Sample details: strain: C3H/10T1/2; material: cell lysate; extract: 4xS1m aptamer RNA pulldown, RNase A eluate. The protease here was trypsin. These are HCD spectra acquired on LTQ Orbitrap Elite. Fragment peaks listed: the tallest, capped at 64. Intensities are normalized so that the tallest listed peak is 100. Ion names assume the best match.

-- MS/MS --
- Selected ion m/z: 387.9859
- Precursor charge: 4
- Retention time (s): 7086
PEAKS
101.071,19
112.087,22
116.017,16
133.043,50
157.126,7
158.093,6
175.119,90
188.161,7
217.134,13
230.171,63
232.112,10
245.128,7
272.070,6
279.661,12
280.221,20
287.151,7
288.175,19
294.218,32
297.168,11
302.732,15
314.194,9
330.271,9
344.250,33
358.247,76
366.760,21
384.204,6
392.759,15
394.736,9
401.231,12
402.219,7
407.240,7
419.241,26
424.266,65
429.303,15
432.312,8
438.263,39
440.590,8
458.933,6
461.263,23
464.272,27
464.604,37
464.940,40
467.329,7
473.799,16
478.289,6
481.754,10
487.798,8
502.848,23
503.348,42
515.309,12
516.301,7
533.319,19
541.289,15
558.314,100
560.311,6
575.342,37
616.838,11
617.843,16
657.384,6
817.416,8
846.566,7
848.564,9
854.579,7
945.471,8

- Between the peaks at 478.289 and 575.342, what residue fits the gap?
  It works out to 97.053, which fits proline (P) (residue mass 97.053).

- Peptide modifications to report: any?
  Yep: a TMT 6/10/11-plex tag on the N-terminus, a TMT 6/10/11-plex tag on K1 and carbamidomethylation on C3.

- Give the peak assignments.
  * 175.119 = y1 +R
* 478.289 = y3 +FR
* 575.342 = y4 +P
* 288.175 = y4++
* 481.754 = y7++ +QC[Carbamidomethyl]V
* 294.218 = b1++ +[TMT6plex]-K[TMT6plex]
* 358.247 = b2++ +Q
* 438.263 = b3++ +C[Carbamidomethyl]
* 487.798 = b4++ +V
* 158.093 = y1-NH3
* 314.194 = y2-NH3
* 461.263 = y3-NH3
* 558.314 = y4-NH3
* 279.661 = y4-NH3++
* 657.384 = y5-NH3
* 817.416 = y6-NH3
* 945.471 = y7-NH3
* 401.231 = internal PFR
* 101.071 = Imm-Q
* 112.087 = Imm-R-NH3
* 133.043 = Imm-C(cam)
* 230.171 = intact tag

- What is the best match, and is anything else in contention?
  #1 [TMT6plex]-K[TMT6plex]QC[Carbamidomethyl]VPFRR | 0.99

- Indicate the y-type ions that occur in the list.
  y1, y3, y4 and y7.

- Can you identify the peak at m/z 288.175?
  m/z 288.175 is identified as y4++, representing the last 4 residues (PFRR), charge 2+.

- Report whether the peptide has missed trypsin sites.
  The chain stayed uncut after K1 and R7, which makes 2.

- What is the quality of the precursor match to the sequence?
  theoretical_mz=387.9854; error=+1.3 ppm.